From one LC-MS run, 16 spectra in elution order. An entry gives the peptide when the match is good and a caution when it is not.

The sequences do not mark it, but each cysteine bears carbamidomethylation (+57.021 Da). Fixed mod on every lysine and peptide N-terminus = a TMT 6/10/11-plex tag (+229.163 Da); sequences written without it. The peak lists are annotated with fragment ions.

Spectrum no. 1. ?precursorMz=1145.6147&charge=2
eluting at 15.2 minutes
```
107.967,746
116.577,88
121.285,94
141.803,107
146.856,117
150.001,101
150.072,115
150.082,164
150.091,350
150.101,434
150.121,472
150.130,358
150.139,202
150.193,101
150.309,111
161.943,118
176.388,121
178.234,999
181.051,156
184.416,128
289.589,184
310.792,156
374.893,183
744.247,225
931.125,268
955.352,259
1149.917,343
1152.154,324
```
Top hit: no confident match

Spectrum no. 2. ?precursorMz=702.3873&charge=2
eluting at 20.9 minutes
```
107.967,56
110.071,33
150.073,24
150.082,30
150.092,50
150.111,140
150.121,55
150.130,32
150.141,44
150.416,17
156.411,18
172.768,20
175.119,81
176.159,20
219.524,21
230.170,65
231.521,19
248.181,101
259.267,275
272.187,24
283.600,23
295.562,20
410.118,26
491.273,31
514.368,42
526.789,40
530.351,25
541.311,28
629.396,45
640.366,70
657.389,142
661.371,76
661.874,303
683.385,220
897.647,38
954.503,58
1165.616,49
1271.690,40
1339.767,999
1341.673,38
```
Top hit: unknown

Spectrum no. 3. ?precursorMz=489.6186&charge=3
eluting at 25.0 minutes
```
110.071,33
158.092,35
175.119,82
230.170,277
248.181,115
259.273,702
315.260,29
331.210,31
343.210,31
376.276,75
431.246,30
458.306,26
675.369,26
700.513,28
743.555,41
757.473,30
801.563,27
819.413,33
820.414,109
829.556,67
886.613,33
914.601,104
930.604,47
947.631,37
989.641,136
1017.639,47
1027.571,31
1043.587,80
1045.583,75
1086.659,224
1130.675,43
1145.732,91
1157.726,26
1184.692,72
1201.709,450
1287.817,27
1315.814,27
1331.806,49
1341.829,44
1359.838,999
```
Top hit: not identified

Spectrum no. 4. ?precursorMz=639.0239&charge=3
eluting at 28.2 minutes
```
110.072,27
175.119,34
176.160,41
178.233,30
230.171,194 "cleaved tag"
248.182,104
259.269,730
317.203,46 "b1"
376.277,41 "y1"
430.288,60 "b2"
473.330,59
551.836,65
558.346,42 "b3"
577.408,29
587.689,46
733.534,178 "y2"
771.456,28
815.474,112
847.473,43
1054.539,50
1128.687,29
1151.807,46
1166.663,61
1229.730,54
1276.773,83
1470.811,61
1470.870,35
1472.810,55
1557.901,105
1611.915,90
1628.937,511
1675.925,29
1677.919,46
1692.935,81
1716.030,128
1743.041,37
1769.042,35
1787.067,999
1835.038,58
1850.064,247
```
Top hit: SLQTM[+15.9949]M[+15.9949]NDKK 75%

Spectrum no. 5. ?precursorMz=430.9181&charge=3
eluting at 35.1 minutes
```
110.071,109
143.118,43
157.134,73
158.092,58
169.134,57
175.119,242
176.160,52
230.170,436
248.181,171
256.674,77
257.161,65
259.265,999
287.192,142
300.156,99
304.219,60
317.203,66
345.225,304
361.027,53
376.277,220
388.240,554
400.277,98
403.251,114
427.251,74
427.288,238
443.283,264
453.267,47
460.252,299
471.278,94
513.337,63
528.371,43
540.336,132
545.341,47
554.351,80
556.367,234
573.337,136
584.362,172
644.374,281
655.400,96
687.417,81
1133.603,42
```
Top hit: none found

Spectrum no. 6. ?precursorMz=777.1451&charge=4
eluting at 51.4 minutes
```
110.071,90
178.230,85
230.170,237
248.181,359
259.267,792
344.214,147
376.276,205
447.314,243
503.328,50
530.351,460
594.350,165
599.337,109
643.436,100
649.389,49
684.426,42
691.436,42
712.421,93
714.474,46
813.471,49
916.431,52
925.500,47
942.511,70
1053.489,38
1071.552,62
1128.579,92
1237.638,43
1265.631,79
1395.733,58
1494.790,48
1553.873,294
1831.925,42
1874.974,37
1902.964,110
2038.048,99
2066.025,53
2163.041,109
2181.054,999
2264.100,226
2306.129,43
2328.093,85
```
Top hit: no confident match

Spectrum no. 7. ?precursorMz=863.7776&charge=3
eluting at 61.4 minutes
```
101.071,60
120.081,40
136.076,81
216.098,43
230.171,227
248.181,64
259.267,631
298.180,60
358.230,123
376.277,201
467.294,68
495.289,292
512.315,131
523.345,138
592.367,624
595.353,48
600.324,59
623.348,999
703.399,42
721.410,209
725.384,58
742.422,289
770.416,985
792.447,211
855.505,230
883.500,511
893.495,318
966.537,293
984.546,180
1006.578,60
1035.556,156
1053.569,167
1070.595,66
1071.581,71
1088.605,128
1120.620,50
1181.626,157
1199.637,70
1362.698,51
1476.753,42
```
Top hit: unidentified

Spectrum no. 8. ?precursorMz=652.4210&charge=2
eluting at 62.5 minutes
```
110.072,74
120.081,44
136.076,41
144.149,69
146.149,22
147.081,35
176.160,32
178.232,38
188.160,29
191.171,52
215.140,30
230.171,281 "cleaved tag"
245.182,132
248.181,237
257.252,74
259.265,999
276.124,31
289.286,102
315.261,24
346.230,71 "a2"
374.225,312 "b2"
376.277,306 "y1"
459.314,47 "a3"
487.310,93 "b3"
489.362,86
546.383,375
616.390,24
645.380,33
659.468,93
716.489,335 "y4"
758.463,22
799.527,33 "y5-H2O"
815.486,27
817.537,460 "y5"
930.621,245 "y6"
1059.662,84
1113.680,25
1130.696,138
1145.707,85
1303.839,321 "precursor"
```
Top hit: GSITIRAK 30%

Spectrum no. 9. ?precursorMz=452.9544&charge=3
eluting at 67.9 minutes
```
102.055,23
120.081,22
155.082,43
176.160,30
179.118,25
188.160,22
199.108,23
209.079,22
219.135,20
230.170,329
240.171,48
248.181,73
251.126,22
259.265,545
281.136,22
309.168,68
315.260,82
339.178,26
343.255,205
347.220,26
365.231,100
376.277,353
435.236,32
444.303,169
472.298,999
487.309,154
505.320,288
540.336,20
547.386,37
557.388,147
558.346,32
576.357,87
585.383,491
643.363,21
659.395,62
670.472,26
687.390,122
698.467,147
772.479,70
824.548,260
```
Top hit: unidentified

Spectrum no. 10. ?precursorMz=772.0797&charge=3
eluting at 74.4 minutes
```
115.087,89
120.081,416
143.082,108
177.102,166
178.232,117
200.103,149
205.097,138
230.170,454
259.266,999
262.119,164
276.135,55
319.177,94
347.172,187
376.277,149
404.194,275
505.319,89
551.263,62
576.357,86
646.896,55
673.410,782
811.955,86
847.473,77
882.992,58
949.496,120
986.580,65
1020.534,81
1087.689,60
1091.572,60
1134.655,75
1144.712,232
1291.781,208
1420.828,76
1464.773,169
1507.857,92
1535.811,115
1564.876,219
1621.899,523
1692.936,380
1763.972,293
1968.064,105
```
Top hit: no reliable match

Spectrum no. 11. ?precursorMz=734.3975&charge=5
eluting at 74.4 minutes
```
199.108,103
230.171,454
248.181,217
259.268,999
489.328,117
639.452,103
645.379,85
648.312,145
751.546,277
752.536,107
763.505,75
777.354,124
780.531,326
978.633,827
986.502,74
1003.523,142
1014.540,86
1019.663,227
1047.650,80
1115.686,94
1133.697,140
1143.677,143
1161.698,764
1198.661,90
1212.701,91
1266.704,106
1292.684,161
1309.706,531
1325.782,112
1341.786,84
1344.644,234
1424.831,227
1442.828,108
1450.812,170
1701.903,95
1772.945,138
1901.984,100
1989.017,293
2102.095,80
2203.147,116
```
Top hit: unknown

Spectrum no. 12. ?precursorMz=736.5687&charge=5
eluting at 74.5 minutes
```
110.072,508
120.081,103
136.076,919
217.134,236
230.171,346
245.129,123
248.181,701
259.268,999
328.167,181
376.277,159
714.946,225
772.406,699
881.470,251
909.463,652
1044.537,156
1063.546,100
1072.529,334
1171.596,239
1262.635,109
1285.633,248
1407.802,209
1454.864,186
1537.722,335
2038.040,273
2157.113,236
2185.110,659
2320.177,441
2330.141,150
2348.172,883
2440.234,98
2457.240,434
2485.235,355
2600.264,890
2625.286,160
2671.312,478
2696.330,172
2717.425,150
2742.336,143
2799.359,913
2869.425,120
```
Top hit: no confident match

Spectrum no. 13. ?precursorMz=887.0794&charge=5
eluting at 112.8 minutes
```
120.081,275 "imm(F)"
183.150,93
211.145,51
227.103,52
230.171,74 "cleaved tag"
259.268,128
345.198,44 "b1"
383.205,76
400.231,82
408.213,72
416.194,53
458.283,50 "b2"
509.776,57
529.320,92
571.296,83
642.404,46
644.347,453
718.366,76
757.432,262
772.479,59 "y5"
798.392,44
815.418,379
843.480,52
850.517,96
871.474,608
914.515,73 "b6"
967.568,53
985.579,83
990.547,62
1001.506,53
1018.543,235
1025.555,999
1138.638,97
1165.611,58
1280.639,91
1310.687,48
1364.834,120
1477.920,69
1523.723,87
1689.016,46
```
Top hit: DIVDIEYIKPRFDGPGLFVDNIYM[+15.9949]M[+15.9949]NIGLPEK 30%

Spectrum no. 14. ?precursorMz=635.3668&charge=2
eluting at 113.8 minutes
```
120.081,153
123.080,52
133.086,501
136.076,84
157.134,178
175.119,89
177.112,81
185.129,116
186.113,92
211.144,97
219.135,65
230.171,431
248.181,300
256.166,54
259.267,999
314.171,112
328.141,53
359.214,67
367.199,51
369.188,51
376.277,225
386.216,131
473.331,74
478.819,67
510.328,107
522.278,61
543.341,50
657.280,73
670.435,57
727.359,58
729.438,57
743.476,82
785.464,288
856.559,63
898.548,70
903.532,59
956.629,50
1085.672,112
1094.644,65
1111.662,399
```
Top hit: unassigned

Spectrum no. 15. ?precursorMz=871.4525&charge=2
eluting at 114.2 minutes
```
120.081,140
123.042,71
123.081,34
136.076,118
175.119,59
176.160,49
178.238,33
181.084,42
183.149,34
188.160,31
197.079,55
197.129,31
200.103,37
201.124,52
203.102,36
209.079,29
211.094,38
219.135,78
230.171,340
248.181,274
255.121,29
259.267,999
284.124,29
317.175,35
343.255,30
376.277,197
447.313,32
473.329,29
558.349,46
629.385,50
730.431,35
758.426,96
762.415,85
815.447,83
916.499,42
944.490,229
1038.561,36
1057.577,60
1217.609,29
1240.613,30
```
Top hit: none found

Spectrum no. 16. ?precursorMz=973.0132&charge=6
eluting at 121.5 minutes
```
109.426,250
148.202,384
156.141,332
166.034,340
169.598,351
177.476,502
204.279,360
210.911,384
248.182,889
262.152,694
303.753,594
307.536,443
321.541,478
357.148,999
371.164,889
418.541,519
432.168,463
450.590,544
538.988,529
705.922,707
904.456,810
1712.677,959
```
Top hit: unassigned

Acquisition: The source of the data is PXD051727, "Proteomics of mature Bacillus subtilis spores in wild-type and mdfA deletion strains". The sample analysed here came from Bacillus subtilis PY79. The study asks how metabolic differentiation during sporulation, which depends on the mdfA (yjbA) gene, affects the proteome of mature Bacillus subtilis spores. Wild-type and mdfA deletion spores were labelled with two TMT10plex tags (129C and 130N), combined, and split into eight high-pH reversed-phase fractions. Sample details: strain: PY79; material: mature spores; extract: high pH reversed-phase peptide fraction; fraction: 5. The peptides come from proteins digested with trypsin. Instrument used: Orbitrap Fusion.